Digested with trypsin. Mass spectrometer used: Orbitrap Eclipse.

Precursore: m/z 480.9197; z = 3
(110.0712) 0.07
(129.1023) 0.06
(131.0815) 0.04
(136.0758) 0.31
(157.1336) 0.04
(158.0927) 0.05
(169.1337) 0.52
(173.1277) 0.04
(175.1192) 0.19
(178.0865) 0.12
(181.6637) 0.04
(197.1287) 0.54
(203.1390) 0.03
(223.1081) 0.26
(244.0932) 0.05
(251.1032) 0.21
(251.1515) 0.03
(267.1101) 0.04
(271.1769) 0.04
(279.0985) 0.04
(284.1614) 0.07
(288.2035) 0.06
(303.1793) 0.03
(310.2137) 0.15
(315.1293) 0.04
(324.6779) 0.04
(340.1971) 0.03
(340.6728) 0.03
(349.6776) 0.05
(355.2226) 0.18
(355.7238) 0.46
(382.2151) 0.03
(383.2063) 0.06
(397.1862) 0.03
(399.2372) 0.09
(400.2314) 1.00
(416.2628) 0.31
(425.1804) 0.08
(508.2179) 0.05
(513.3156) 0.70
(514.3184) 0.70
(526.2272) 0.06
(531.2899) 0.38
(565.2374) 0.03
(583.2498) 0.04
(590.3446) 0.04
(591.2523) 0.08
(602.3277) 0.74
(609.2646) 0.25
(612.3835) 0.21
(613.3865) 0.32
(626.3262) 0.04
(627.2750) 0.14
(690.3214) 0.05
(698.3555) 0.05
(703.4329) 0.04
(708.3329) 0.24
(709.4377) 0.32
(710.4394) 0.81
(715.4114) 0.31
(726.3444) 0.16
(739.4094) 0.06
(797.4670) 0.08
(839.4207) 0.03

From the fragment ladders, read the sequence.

The precursor appears at m/z 480.9197 with charge 3+; its neutral mass is 1439.737 Da.

y series, read from the C-terminus, starting from water plus a proton (19.018):
y1 175.1192: +156.1014 = R
y2 288.2035: +113.0843 = L/I
y3 416.2628: +128.0593 = Q
y4 531.2899: +115.0271 = D
y5 602.3277: +71.0378 = A
y6 715.4114: +113.0837 = L/I
Delta mass, final y ion to intact peptide (MH+): 725.33 = an open gap

In the b series, reading runs from the N-terminus and begins at a proton (1.007):
b ion 425.1804: +424.1731 = an open gap
b ion 526.2272: +101.0468 = T
b ion 627.2750: +101.0478 = T
b ion 726.3444: +99.0694 = V
b ion 839.4207: +113.0763 = L/I

Reading, N- to C-terminus: [424.1731]TTVLADQLR (unresolved stretches are given as masses). L = Leu or Ile.

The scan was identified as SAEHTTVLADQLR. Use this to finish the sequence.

- SAEH: calculated 424.171, observed 424.1731
The whole peptide comes to 1439.737 Da, against 1439.737 measured.

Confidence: firm
Ions assigned:
175.1192 y1
288.2035 y2
416.2628 y3
531.2899 y4
602.3277 y5
715.4114 y6
425.1804 b4
526.2272 b5
627.2750 b6
726.3444 b7
839.4207 b8
158.0927 y1-NH3
271.1769 y2-NH3
399.2372 y3-NH3
508.2179 b5-H2O
609.2646 b6-H2O
708.3329 b7-H2O
131.0815 a2
397.1862 a4
315.1293 internal-ADQ
110.0712 Imm-H
Likely also present: YSPVLPAGR [z=2] - b2 251.1032, y3 303.1793, y4 400.2314, y5 513.3156, y6 612.3835, y7 709.4377